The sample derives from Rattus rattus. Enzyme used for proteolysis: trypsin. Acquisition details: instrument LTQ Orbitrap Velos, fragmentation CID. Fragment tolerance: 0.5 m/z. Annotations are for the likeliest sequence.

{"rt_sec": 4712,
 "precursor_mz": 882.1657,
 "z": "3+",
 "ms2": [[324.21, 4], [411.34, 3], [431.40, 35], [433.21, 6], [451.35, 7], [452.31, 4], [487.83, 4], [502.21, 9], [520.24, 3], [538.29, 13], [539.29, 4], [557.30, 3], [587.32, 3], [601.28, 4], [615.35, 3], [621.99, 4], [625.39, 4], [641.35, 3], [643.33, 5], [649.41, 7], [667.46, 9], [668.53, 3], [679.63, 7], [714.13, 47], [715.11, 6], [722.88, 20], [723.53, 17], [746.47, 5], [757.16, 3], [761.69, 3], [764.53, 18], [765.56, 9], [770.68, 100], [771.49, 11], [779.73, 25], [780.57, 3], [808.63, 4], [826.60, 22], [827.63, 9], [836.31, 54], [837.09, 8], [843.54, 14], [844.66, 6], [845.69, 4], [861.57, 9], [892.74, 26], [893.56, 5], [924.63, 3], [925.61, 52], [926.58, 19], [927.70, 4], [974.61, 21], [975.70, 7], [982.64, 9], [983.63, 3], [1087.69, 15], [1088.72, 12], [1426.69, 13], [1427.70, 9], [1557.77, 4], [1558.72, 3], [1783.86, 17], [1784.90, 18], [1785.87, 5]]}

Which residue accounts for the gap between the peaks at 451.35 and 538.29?
Spacing 86.94 -> serine (S), residue mass 87.03.

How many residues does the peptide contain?
It contains 19 residues.

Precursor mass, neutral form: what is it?
2643.475 Da, calculated as (m/z − 1.00728) × 3.

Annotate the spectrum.
451.35 -> y1, 538.29 -> y2, 667.46 -> y3, 764.53 -> y4, 861.57 -> y5, 431.40 -> y5++, 974.61 -> y6, 487.83 -> y6++, 1087.69 -> y7, 826.60 -> b5, 925.61 -> b6, 982.64 -> b7, 621.99 -> b9++, 679.63 -> b10++, 722.88 -> b11++, 1557.77 -> b12, 779.73 -> b12++, 836.31 -> b13++, 892.74 -> b14++, 649.41 -> y3-H2O, 746.47 -> y4-H2O, 843.54 -> y5-H2O, 1426.69 -> b11-H2O, 714.13 -> b11-H2O++, 770.68 -> b12-H2O++, 668.53 -> y3 isotope, 765.56 -> y4 isotope, 827.63 -> b5 isotope, 844.66 -> y5-H2O isotope, 926.58 -> b6 isotope, 975.70 -> y6 isotope, 983.63 -> b7 isotope, 1088.72 -> y7 isotope, 1427.70 -> b11-H2O isotope, 1558.72 -> b12 isotope

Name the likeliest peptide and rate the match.
[iTRAQ8plex]-FSSSIVGPYDSIILPPESK[iTRAQ8plex], probability 90%